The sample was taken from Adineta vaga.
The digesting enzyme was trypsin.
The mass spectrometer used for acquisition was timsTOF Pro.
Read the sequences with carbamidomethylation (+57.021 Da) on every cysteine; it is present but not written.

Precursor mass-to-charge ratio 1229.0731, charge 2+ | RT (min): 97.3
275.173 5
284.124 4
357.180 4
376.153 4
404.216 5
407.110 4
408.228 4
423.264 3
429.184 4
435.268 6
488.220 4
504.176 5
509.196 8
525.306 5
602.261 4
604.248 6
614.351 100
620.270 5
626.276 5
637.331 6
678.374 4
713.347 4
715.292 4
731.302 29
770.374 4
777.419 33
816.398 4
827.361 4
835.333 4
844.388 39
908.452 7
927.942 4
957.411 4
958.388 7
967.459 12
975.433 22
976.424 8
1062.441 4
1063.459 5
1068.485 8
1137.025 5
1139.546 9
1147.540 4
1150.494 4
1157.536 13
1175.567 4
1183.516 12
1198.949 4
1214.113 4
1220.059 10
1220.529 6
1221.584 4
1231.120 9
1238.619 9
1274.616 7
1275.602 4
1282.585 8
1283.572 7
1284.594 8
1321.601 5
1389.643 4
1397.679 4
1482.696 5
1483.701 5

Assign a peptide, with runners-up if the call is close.
* NLEMDQIM(ox)AIVDCMYPLEQK - high

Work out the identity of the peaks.
275.173 y2, 357.180 b3, 404.216 y3, 407.110 DCM internal, 488.220 b4, 504.176 EMDQ internal, 614.351 y5, 731.302 b6, 777.419 y6, 816.398 a7, 827.361 b7-NH3, 844.388 b7, 908.452 y7, 927.942 y15++, 1062.441 b9, 1068.485 y8, 1157.536 b10-H2O, 1175.567 b10, 1183.516 y9, 1220.059 precursor-H2O++, 1220.529 precursor-NH3++, 1274.616 b11, 1282.585 y10, 1389.643 b12